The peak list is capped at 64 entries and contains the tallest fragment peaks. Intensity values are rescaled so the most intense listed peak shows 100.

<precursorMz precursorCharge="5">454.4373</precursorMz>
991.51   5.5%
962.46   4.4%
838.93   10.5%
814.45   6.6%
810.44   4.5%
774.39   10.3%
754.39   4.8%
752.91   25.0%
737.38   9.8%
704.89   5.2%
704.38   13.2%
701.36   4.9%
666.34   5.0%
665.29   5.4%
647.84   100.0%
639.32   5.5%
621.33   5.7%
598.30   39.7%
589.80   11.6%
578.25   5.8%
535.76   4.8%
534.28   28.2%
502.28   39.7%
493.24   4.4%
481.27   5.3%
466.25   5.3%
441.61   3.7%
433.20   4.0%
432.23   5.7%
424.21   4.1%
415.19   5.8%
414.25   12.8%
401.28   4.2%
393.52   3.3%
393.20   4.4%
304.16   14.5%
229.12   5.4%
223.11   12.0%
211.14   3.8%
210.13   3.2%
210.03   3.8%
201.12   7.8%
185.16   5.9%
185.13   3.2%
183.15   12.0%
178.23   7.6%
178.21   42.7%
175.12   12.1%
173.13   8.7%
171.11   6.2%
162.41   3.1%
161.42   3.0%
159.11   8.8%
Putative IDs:
1. VSYK[GG]GDPIVQHRPMLEER	0.99
Molecular formula: C98H158N30O30S
Mass error: +0.9 ppm
Explained intensity: 62%
Backbone bonds with an ion: 10 of 17
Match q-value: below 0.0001
Source protein: Signal transducer and activator of transcription 3 (STAT3, P40763)
Neutral mass: 2267.150 Da
Order taken from the database: V1-K4, G5-D6, H11-R12, P13-L15
Ions assigned: 159.11 a2, 175.12 y1, 183.15 PI-CO internal, 211.14 PI internal, 304.16 y2, 415.19 y3-H2O, 432.23 y10^3, 433.20 y3, 493.24 SYK[GG] internal, 502.28 y12^3, 534.28 y8^2, 578.25 YK[GG]GD internal, 589.80 y9-NH3^2, 598.30 y9^2, 639.32 y10-NH3^2, 647.84 y10^2, 704.38 y11^2, 752.91 y12^2, 774.39 y6, 838.93 y14^2

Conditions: Material from Homo sapiens was analysed. The digesting enzyme was trypsin. These are HCD spectra acquired on Orbitrap Fusion Lumos.